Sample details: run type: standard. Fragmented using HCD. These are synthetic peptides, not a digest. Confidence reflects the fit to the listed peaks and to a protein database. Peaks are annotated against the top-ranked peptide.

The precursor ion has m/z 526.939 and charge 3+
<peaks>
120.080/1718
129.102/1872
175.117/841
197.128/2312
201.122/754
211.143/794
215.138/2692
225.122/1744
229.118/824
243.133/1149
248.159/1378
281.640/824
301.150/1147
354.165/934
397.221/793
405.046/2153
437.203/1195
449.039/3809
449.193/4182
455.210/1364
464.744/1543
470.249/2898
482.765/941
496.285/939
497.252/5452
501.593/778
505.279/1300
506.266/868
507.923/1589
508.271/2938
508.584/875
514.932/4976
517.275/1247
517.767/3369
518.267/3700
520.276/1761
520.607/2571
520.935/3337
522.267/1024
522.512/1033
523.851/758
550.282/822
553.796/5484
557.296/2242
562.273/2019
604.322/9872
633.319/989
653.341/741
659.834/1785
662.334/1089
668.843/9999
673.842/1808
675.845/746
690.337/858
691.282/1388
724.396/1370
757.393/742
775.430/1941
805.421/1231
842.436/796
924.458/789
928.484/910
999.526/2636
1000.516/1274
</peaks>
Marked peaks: 175.117 (y1+), 449.193 (y3+), 562.273 (y4+), 281.640 (y4++), 633.319 (y5+), 690.337 (y6+), 497.252 (y8++), 553.796 (y9++), 604.322 (y10++), 668.843 (y11++), 243.133 (b2+), 659.834 (y11-H2O++), 225.122 (b2-H2O+), 354.165 (b3-H2O+), 455.210 (b4-H2O+), 724.396 (b6-H2O+), 928.484 (b8-H2O+), 464.744 (b8-H2O++), 999.526 (b9-H2O+), 1000.516 (b9-NH3+), 557.296 (b10-NH3++), 215.138 (a2+), 520.935 (parent-H2O+++), 120.080 (imm F)
Proposed peptides:
- ELETLRFGAINC(+57.02)R - 99%
Modified residues: carbamidomethylation on C12 | Calculated mass: 1577.7984 Da | Observed mass: 1577.795 Da | Stretches of unproven order: E1-L2, R6-F7, N11-C12